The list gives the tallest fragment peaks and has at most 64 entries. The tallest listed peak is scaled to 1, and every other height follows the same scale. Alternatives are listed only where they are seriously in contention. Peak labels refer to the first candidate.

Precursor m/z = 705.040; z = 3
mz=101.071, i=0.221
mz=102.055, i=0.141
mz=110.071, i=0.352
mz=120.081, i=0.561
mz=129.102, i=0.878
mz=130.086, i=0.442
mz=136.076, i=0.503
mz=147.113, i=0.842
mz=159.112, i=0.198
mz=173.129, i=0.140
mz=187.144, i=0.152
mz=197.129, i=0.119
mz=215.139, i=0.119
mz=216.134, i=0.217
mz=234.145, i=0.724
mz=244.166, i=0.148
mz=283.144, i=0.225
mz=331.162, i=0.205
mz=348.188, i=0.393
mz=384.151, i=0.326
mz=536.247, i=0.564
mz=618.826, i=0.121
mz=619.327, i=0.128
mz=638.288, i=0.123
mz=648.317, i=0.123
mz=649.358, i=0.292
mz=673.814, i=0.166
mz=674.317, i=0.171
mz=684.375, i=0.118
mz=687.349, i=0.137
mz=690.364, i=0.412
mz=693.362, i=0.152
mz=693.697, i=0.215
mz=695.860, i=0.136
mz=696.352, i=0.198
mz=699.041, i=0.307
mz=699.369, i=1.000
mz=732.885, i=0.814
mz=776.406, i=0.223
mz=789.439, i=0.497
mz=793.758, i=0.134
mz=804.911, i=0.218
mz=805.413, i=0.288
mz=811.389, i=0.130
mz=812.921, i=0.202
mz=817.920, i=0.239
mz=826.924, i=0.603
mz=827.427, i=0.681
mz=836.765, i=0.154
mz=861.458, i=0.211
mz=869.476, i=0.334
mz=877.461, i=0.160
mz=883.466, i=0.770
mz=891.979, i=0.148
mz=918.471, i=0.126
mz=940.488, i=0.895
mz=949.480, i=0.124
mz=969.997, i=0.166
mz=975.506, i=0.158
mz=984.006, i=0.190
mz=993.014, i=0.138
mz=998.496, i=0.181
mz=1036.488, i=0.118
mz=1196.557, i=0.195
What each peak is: 147.113 (y1 +K), 234.145 (y2 +S), 348.188 (y3 +N), 649.358 (y6 +STL), 877.461 (y8 +LD), 789.439 (y14++), 536.247 (b4), 618.826 (b10++), 732.885 (b12++ +LD), 776.406 (b13++ +S), 826.924 (b14++ +T), 883.466 (b15++ +L), 940.488 (b16++ +N), 984.006 (b17++ +S), 129.102 (y1-H2O), 130.086 (y1-NH3), 216.134 (y2-H2O), 331.162 (y3-NH3), 817.920 (b14-H2O++), 699.041 (precursor-H2O+++), 699.369 (precursor-NH3+++), 187.144 (internal TL-CO), 197.129 (internal TL-H2O), 215.139 (internal TL), 101.071 (imm Q), 120.081 (imm F), 136.076 (imm Y), 619.327 (b10++ isotope), 827.427 (b14++ isotope)
Likeliest peptide: TYRDFRLQGVLDSTLNSK [0.90]
PTMs: none; Formula: C92H149N27O30; Theoretical neutral mass: 2112.0964 Da; Explained intensity: 66%; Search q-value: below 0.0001; Taxon: Mus musculus; Order taken from the database: T1-D4, F5-V10, L11-D12

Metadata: Organism of origin: Mus musculus. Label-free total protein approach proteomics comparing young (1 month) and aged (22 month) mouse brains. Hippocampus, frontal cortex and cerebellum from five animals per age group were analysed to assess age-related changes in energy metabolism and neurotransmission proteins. Recorded for this sample: strain: C57BL/10J; extract: SDS lysate, MED FASP LysC and trypsin digest. Enzyme used for proteolysis: trypsin. Fragmentation was carried out by HCD, with Q Exactive HF as the instrument.